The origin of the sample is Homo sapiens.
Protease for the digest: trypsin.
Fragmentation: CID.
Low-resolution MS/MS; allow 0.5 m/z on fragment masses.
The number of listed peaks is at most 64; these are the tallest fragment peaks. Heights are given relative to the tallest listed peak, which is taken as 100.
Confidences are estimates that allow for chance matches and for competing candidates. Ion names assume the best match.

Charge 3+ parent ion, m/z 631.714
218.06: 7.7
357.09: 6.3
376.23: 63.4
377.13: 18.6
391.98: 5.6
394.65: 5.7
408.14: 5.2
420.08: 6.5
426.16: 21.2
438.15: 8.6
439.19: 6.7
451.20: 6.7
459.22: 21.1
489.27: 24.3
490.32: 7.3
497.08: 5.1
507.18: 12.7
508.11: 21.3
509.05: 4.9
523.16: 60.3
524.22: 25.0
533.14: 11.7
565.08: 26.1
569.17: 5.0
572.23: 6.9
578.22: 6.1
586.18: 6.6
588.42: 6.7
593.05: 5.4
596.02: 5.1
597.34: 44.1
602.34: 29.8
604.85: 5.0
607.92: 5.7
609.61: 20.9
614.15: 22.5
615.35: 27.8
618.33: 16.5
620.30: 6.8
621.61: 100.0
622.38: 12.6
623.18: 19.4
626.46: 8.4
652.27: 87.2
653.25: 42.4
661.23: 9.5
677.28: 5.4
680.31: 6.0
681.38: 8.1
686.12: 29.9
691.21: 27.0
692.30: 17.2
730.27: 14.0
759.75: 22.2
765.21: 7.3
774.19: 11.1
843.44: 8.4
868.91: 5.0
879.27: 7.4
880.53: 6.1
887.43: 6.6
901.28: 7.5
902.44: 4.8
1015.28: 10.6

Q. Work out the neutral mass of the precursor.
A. Taking the proton mass 1.00728 off the m/z and then multiplying by 3 gives 1892.120 Da.

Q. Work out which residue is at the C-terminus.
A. K = lysine.

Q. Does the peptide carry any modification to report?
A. Yes, it is modified: a TMT 6/10/11-plex tag on the N-terminus and a TMT 6/10/11-plex tag on K12.

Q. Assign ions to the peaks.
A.
376.23	y1 +K(+229.16)
523.16	y2 +F
652.27	y3 +E
765.21	y4 +I
879.27	y5 +N
602.34	y8 2+ +PLL
578.22	b3 +(+229.16)-SNF
691.21	b4 +L
901.28	b6 +PL
451.20	b6 2+
508.11	b7 2+ +L
565.08	b8 2+ +N
621.61	b9 2+ +I
686.12	b10 2+ +E
759.75	b11 2+ +F
377.13	y1 isotope
524.22	y2 isotope
653.25	y3 isotope
902.44	b6 isotope

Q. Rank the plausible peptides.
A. (+229.16)-SNFLPLLNIEFK(+229.16)
Confidence: 99%